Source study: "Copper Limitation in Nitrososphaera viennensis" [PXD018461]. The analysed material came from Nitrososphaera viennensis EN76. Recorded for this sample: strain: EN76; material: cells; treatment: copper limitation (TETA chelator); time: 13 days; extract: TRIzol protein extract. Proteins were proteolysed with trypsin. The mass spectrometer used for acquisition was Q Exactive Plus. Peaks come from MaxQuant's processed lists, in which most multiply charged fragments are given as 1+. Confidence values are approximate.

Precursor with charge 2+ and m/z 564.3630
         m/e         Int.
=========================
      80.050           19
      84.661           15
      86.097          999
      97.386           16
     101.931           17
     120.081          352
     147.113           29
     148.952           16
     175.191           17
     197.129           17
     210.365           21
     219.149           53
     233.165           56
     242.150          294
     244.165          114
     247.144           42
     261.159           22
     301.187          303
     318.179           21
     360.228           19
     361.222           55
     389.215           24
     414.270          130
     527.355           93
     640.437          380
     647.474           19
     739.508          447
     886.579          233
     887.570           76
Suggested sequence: AGLFVLIIGPK (confident, 99%)
Monoisotopic mass: 1126.7114 Da
Bond coverage: 8 of 10
Protein match: Putative NorQ like ATPase (NVIE_017710, A0A060HLD6)
Protein positions: 31-41
Explained peaks: 86.097 -> imm L/I, 120.081 -> imm F, 147.113 -> y1+, 219.149 -> int. FV-CO, 233.165 -> int. LF-CO, 242.150 -> b3+, 244.165 -> y2+, 247.144 -> int. FV, 261.159 -> int. LF, 301.187 -> y3+, 318.179 -> int. GLF, 360.228 -> int. LFV, 361.222 -> a4+, 389.215 -> b4+, 414.270 -> y4+, 527.355 -> y5+, 640.437 -> y6+, 739.508 -> y7+, 886.579 -> y8+